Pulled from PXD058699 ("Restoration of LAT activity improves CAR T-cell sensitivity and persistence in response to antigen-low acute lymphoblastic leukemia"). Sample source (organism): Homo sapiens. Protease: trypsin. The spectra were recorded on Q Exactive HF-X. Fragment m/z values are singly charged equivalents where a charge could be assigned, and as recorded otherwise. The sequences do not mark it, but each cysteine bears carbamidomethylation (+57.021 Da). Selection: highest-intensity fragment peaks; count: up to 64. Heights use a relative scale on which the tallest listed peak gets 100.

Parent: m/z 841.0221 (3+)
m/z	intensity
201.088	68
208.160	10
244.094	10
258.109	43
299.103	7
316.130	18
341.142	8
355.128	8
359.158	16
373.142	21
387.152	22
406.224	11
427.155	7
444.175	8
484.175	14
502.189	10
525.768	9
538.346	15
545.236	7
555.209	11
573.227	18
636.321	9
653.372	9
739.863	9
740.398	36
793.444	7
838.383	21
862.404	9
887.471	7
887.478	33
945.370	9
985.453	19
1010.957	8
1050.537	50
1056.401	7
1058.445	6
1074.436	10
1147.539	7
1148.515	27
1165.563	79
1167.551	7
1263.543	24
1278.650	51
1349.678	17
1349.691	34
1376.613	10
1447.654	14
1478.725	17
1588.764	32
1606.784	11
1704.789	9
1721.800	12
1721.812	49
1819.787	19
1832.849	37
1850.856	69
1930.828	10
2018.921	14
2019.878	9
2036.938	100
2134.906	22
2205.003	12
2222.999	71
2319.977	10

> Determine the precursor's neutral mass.
It is 2520.044 Da, since (m/z − 1.00728) × 3 gives that value.

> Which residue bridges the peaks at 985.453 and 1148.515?
The two peaks differ by 163.062; this matches tyrosine (Y), residue mass 163.063.

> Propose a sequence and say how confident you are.
AEGEWEDQEALDYFSDK(+4)ES(ph)GK(+4)
ID confidence: 99%

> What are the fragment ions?
201.088 b2 | 208.160 y2 | 244.094 y4-NH3^2 | 258.109 b3 | 316.130 int EW | 359.158 a4 | 387.152 b4 | 406.224 y4-H3PO4 | 444.175 int DQEA | 525.768 y9-H3PO4^2 | 538.346 y5-H3PO4 | 545.236 a5 | 573.227 b5 | 636.321 y5 | 653.372 y6-H3PO4 | 739.863 y13-H3PO4^2 | 740.398 y7-H3PO4 | 838.383 y7 | 887.471 y8-H3PO4 | 945.370 b8 | 985.453 y8 | 1050.537 y9-H3PO4 | 1056.401 b9-H2O | 1148.515 y9 | 1165.563 y10-H3PO4 | 1263.543 y10 | 1278.650 y11-H3PO4 | 1349.678 y12-H3PO4 | 1376.613 y11 | 1447.654 y12 | 1478.725 y13-H3PO4 | 1606.784 y14-H3PO4 | 1721.812 y15-H3PO4 | 1819.787 y15 | 1850.856 y16-H3PO4 | 1930.828 y16-H2O | 2036.938 y17-H3PO4 | 2134.906 y17 | 2222.999 y19-H3PO4

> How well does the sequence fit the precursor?
Using the theoretical m/z of 841.0225, one obtains an error of -0.5 ppm.